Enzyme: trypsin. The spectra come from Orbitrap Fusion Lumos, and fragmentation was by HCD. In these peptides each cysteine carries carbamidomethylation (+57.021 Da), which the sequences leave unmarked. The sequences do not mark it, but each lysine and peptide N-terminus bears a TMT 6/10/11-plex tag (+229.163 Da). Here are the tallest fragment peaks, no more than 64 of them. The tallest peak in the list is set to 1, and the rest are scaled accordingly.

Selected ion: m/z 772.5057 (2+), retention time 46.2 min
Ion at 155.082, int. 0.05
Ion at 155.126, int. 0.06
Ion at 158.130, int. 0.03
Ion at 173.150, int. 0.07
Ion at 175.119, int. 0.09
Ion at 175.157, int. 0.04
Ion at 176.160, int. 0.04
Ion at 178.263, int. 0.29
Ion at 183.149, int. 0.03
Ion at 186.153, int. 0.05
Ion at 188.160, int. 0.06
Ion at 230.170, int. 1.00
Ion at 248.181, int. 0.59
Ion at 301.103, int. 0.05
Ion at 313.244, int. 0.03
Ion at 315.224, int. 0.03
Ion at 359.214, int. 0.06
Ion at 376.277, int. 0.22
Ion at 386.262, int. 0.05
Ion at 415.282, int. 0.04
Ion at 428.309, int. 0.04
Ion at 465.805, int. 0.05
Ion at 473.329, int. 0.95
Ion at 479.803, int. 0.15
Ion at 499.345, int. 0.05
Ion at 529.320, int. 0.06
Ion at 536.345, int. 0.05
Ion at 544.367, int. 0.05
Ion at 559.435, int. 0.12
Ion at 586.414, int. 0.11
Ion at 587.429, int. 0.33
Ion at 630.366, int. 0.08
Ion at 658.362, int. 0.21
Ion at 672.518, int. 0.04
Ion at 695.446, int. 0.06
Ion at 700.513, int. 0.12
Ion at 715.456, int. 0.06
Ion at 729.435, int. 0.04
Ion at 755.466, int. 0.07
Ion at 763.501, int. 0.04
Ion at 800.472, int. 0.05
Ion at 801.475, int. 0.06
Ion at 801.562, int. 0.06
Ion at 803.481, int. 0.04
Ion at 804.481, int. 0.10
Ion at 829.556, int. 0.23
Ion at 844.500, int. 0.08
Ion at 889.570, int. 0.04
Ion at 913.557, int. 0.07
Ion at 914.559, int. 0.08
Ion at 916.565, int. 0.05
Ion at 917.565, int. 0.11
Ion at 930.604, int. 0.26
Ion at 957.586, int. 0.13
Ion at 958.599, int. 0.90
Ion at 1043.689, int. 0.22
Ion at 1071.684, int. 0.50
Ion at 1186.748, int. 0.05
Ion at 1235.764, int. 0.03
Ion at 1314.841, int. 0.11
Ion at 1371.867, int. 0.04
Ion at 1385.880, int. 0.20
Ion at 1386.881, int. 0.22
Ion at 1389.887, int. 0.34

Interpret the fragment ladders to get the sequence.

A neutral mass of 1542.997 Da follows from the precursor at m/z 772.5057 with charge 2+.

Beginning at water plus a proton (19.018), read the y ions from the C-terminus:
y1 376.277: +357.259 = K(+229.16)
y2 473.329: +97.052 = P
y3 586.414: +113.085 = L/I
y4 715.456: +129.042 = E
y5 844.500: +129.044 = E
y6 957.586: +113.086 = L/I
Remaining mass between the last y ion and MH+: 586.42 = K(+229.16) with the terminal +229.16

b series, read from the N-terminus, beginning at a proton (1.007):
b1 587.429: +586.422 = K(+229.16) with the terminal +229.16
b2 700.513: +113.084 = L/I
b3 829.556: +129.043 = E
b4 958.599: +129.043 = E
b5 1071.684: +113.085 = L/I
Spacing between the final b ion and MH+ minus water: 454.31 = perhaps K(+229.16) + P (order unknown)

The matching peptide is KLEEIPK; 1542.995 Da is its calculated mass. Note that the steps do not separate L from I.

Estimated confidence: 99%
Peak identities: {"230.170": "intact tag", "376.277": "y1", "473.329": "y2", "479.803": "b4(2+)", "536.345": "b5(2+)", "559.435": "a1", "586.414": "y3", "587.429": "b1", "672.518": "a2", "700.513": "b2", "715.456": "y4", "763.501": "p-H2O(2+)", "801.562": "a3", "829.556": "b3", "844.500": "y5", "930.604": "a4", "957.586": "y6", "958.599": "b4", "1043.689": "a5", "1071.684": "b5"}